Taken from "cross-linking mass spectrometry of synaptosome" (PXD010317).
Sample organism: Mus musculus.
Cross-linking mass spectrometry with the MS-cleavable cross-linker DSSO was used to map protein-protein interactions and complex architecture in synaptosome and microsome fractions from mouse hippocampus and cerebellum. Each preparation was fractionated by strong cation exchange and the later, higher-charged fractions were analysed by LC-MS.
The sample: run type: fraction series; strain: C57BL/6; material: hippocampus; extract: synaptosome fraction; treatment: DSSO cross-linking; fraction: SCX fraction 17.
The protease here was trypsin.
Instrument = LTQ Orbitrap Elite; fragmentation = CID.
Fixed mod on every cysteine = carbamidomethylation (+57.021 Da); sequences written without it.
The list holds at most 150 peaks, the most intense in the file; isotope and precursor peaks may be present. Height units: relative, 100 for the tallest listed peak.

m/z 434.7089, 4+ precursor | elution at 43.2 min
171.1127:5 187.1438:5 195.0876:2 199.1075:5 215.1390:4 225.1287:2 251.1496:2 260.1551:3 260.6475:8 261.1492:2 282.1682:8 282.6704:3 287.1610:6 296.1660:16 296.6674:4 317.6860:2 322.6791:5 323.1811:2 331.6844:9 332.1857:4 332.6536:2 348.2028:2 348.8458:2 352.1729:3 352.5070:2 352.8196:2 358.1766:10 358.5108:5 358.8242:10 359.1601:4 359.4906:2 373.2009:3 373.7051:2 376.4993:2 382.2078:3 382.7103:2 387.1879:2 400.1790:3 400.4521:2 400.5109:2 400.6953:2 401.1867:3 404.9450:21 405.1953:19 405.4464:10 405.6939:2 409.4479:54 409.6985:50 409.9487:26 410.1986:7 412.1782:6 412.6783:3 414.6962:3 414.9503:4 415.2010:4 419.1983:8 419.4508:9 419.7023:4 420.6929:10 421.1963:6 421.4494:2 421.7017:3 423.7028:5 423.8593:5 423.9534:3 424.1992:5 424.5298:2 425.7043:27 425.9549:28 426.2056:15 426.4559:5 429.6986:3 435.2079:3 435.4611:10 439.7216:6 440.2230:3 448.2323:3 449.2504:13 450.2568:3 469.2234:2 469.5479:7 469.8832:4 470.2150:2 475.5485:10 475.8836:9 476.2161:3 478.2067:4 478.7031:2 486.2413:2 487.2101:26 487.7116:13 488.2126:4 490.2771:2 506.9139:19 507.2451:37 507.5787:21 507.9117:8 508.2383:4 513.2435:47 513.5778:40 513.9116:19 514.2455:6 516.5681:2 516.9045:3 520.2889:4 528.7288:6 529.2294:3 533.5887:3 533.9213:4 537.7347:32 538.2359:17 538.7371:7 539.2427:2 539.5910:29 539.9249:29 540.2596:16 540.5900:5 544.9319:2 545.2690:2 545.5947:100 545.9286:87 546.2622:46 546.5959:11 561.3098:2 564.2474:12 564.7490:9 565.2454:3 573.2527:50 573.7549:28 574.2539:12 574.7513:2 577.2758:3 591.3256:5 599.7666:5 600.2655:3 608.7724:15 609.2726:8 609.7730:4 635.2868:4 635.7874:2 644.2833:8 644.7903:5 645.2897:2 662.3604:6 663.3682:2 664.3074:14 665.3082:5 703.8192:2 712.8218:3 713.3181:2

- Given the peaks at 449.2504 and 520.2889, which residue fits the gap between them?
  Observed difference: 71.0385. Matching residue: alanine (A). Residue mass: 71.0371.

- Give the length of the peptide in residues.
  16 amino acid residues.

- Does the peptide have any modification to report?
  Yep: deamidation on N9.

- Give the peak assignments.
  448.2323 -> y3 +CLR | 577.2758 -> y4 +E | 664.3074 -> y5 +S | 332.6536 -> y5(2+) | 429.6986 -> y7(2+) +GH | 487.2101 -> y8(2+) +N(+0.98) | 537.7347 -> y9(2+) +T | 358.8242 -> y9(3+) | 573.2527 -> y10(2+) +A | 608.7724 -> y11(2+) +A | 712.8218 -> y13(2+) +HA | 475.5485 -> y13(3+) | 513.2435 -> y14(3+) +I | 545.5947 -> y15(3+) +P | 409.4479 -> y15(4+) | 199.1075 -> b2 +TP | 449.2504 -> b4 +IH | 225.1287 -> b4(2+) | 520.2889 -> b5 +A | 260.6475 -> b5(2+) | 591.3256 -> b6 +A | 296.1660 -> b6(2+) | 662.3604 -> b7 +A | 331.6844 -> b7(2+) | 382.2078 -> b8(2+) +T | 439.7216 -> b9(2+) +N(+0.98) | 358.1766 -> b11(3+) +GH | 387.1879 -> b12(3+) +S | 420.6929 -> y7-18(2+) | 478.2067 -> y8-18(2+) | 528.7288 -> y9-18(2+) | 564.2474 -> y10-18(2+) | 599.7666 -> y11-18(2+) | 635.2868 -> y12-18(2+) | 703.8192 -> y13-18(2+) | 287.1610 -> b6-18(2+) | 322.6791 -> b7-18(2+) | 373.2009 -> b8-18(2+) | 171.1127 -> a2 | 195.0876 -> int(GH) | 251.1496 -> int(IH) | 348.2028 -> int(PIH) | 490.2771 -> int(PIHAA) | 561.3098 -> int(PIHAAA) | 261.1492 -> b5(2+) 13C | 296.6674 -> b6(2+) 13C | 323.1811 -> b7-18(2+) 13C | 332.1857 -> b7(2+) 13C | 358.5108 -> b11(3+) 13C | 359.1601 -> y9(3+) 13C | 373.7051 -> b8-18(2+) 13C | 382.7103 -> b8(2+) 13C | 409.6985 -> y15(4+) 13C | 409.9487 -> y15(4+) 13C2 | 410.1986 -> y15(4+) 13C3 | 421.1963 -> y7-18(2+) 13C | 421.7017 -> y7-18(2+) 13C2 | 440.2230 -> b9(2+) 13C | 450.2568 -> b4 13C | 475.8836 -> y13(3+) 13C | 476.2161 -> y13(3+) 13C2 | 487.7116 -> y8(2+) 13C | 488.2126 -> y8(2+) 13C2 | 513.5778 -> y14(3+) 13C | 513.9116 -> y14(3+) 13C2 | 514.2455 -> y14(3+) 13C3 | 529.2294 -> y9-18(2+) 13C | 538.2359 -> y9(2+) 13C | 538.7371 -> y9(2+) 13C2 | 539.2427 -> y9(2+) 13C3 | 545.9286 -> y15(3+) 13C | 546.2622 -> y15(3+) 13C2 | 546.5959 -> y15(3+) 13C3 | 564.7490 -> y10-18(2+) 13C | 565.2454 -> y10-18(2+) 13C2 | 573.7549 -> y10(2+) 13C | 574.2539 -> y10(2+) 13C2 | 574.7513 -> y10(2+) 13C3 | 600.2655 -> y11-18(2+) 13C | 609.2726 -> y11(2+) 13C | 609.7730 -> y11(2+) 13C2 | 635.7874 -> y12-18(2+) 13C | 663.3682 -> b7 13C | 665.3082 -> y5 13C | 713.3181 -> y13(2+) 13C

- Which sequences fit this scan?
  TPIHAAATN(+0.98)GHSECLR (confidence 0.99)